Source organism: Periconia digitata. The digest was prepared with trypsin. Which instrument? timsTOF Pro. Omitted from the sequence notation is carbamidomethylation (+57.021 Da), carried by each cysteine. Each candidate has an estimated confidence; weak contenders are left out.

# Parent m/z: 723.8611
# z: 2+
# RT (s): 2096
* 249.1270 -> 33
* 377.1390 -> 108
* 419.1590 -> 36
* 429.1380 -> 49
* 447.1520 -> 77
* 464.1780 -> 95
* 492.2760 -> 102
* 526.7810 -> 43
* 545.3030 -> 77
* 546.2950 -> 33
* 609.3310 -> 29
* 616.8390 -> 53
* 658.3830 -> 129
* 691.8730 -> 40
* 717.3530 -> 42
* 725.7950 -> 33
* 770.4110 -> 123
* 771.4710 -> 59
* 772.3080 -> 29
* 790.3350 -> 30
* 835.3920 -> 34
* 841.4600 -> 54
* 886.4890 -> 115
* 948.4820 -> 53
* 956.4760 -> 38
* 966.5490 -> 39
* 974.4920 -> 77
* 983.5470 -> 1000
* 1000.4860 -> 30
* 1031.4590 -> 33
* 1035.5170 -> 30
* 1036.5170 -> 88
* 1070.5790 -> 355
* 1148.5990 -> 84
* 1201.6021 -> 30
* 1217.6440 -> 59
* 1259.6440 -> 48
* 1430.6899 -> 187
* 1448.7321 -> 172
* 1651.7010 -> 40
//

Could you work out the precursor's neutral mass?
The value is 1445.708 Da, the product of (m/z − 1.00728) and 2.

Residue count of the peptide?
12 residues in total.

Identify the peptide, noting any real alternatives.
- DNFSPDLLELQR, 0.99

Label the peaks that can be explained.
- b3, 377.1390
- b4-NH3, 447.1520
- b4, 464.1780
- y8++, 492.2760
- y9-H2O++, 526.7810
- y4, 545.3030
- y10++, 609.3310
- y5, 658.3830
- y6, 771.4710
- b7-NH3, 772.3080
- y7, 886.4890
- y8, 983.5470
- b9, 1031.4590
- y9, 1070.5790
- y10, 1217.6440

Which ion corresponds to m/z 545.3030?
You are looking at y4 at m/z 545.3030, which corresponds to the last 4 residues (ELQR), charge 1+.